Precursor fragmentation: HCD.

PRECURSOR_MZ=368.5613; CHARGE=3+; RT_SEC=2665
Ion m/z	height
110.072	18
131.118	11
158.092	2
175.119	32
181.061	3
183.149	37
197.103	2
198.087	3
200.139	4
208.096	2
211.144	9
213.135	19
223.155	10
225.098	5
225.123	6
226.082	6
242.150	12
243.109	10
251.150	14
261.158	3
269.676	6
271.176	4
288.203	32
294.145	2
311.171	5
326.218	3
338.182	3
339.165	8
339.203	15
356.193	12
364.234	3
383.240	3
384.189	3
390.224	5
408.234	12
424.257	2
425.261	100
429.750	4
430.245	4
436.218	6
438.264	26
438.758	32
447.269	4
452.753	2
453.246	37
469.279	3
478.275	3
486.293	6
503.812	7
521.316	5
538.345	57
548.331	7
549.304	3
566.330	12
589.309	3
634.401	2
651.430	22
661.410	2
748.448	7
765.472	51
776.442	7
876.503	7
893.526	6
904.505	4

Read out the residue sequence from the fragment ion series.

Given a precursor m/z of 368.5613 and a charge of 3+, the neutral mass equals 1102.662 Da.

We read the y series from the C-terminus, starting from water plus a proton (19.018):
y1 175.119: +156.101 = R
y2 288.203: +113.084 = L/I
y3 425.261: +137.058 = H
y4 538.345: +113.084 = L/I
y5 651.430: +113.085 = L/I
y6 765.472: +114.042 = N
y7 893.526: +128.054 = Q
From the final y ion to the full peptide (MH+): 210.14 = possibly L/I + P (order not shown)

b ladder from the N-terminus, baseline proton = 1.007:
b2 211.144: +210.137 = possibly L/I + P (order not shown)
b3 339.203: +128.059 = Q
b4 453.246: +114.043 = N
b5 566.330: +113.084 = L/I

Putting the steps together: [gap 210.137]QNLLHLR. This is not a full sequence. Each L may be isoleucine.

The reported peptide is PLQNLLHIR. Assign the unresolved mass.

PL weighs 210.137, for the gap of 210.137.
Whole peptide: calculated 1102.661 Da, measured 1102.662.

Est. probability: 99%
Marked peaks:
H immonium 110.072
y1-NH3+ 158.092
y1+ 175.119
a2+ 183.149
b2+ 211.144
y3++ 213.135
internal LH-CO 223.155
internal LQ 242.150
internal QN 243.109
internal LH 251.150
y4++ 269.676
y2-NH3+ 271.176
y2+ 288.203
y5++ 326.218
b3+ 339.203
internal LQN 356.193
internal LLH 364.234
y6++ 383.240
y3-NH3+ 408.234
y3+ 425.261
b4-NH3+ 436.218
y7-NH3++ 438.758
y7++ 447.269
b4+ 453.246
internal LQNL 469.279
internal NLLH 478.275
y8++ 503.812
y4-NH3+ 521.316
y4+ 538.345
b5-NH3+ 549.304
b5+ 566.330
y5-NH3+ 634.401
y5+ 651.430
y6-NH3+ 748.448
y6+ 765.472
y7-NH3+ 876.503
y7+ 893.526